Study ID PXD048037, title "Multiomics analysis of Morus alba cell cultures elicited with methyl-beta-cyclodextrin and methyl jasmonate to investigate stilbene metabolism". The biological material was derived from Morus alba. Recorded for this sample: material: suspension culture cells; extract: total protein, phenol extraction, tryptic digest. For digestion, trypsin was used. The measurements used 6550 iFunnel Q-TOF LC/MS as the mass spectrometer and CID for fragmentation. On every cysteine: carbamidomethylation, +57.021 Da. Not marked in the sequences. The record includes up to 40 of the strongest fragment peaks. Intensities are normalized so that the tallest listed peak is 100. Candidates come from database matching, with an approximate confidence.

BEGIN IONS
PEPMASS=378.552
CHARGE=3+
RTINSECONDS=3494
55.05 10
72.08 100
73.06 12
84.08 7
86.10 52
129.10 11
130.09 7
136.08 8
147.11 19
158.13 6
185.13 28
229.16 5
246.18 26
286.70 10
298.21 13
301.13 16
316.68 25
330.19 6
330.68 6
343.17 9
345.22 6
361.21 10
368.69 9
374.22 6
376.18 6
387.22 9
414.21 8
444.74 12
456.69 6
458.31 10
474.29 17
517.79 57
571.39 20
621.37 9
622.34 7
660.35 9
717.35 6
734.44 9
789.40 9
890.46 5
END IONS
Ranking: {"VYHLFLDVK": "99%"}
Mods: none | Monoisotopic mass: 1132.6281 Da | From protein: RuvB-like helicase (L484_013017, W9RVL3) | Position in protein: 426-434 | Precursor neutral mass: 1132.634 Da | Order not fixed by the main ion series: Y2-H3
Peak assignments:
imm(V): 72.08
imm(L/I): 86.10
y1-H2O: 129.10
y1-NH3: 130.09
y1: 147.11
y2-NH3: 229.16
y2: 246.18
int YH: 301.13
b5^2: 330.68
y3: 361.21
b6^2: 387.22
int YHL: 414.21
b7^2: 444.74
y4: 474.29
y8^2: 517.79
y5: 621.37
b5: 660.35
y6: 734.44